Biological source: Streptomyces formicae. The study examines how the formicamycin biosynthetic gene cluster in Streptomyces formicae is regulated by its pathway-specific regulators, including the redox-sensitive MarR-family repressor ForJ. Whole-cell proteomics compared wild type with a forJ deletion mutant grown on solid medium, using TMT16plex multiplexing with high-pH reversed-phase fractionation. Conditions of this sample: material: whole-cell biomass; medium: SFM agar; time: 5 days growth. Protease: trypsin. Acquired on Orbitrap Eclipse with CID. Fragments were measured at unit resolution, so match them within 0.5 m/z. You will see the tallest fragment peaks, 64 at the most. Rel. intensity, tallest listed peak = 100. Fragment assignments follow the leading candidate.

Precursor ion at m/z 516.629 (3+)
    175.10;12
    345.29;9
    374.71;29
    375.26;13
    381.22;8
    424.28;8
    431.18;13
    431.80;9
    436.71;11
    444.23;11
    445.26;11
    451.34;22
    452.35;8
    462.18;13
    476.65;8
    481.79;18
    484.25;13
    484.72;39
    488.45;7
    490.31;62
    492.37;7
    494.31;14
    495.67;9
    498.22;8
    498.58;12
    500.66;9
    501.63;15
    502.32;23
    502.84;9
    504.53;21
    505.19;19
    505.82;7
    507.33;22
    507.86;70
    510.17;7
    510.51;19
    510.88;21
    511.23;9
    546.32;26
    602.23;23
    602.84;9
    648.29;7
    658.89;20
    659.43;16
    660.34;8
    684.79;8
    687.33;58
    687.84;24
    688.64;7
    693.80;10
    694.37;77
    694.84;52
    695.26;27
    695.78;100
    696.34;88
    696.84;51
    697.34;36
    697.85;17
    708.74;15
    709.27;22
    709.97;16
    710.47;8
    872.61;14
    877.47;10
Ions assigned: y1 +R = 175.10 | y3 +LG = 345.29 | y5 +SN = 546.32 | y6 +I = 659.43 | y8^2+ +NQ = 451.34 | b3^2+ +(tmtpro)-RWN = 381.22 | b7^2+ = 602.23 | b8^2+ +L = 658.89 | b9^2+ +G = 687.33 | parent-H2O^3+ = 510.88 | y6 13C = 660.34
Top hit: (tmtpro)-RWNQISNLGR, probability 99%
Modified residues: a TMTpro tag on the N-terminus; Formula: C61[13C]7H111N21[15N]2O18; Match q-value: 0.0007; Organism: Streptomyces formicae; Observed mass: 1546.865 Da; Order not shown by the fragments: R1-W2, S6-N7